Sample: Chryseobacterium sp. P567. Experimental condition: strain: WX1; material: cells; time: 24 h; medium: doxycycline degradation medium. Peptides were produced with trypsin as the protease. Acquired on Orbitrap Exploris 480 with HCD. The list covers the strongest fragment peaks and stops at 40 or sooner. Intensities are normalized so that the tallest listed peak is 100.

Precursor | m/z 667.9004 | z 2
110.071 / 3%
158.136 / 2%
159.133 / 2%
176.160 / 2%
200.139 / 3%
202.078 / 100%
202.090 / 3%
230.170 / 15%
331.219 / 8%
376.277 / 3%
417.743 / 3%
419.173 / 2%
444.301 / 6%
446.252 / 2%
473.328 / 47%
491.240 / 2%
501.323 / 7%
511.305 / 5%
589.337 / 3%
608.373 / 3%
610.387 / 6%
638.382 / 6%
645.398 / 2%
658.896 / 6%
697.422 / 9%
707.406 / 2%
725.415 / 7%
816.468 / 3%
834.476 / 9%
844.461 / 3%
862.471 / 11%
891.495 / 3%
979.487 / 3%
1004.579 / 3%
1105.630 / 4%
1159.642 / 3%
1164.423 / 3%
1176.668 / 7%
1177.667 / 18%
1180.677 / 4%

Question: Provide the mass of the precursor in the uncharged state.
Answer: The value is 1333.786 Da, the product of (m/z − 1.00728) and 2.

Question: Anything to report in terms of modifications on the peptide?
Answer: Yes, it bears a TMT 6/10/11-plex tag on the N-terminus and a TMT 6/10/11-plex tag on K8.

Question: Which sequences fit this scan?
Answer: (tmt)-TLGHSHPK(tmt) - high

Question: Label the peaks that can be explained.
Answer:
| m/z | ion |
|---|---|
| 110.071 | immonium H |
| 230.170 | intact tag |
| 331.219 | b1 |
| 376.277 | y1 |
| 417.743 | y5²⁺ |
| 444.301 | b2 |
| 446.252 | y6²⁺ |
| 473.328 | y2 |
| 501.323 | b3 |
| 610.387 | y3 |
| 638.382 | b4 |
| 658.896 | p-H2O²⁺ |
| 697.422 | y4 |
| 707.406 | b5-H2O |
| 725.415 | b5 |
| 816.468 | y5-H2O |
| 834.476 | y5 |
| 844.461 | b6-H2O |
| 862.471 | b6 |
| 891.495 | y6 |
| 1004.579 | y7 |

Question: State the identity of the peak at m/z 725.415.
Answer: Peak m/z 725.415 -> b5: the first 5 residues (TLGHS), charge 1+.

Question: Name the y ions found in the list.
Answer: y1, y2, y3, y4, y5, y6 and y7.

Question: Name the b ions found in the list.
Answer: b1, b2, b3, b4, b5 and b6.

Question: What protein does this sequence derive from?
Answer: Aspartate aminotransferase family protein (EG352_10785, A0AAD0Z0Q1, Chryseobacterium indologenes), residues 48 to 55 (shared; other genes: 5).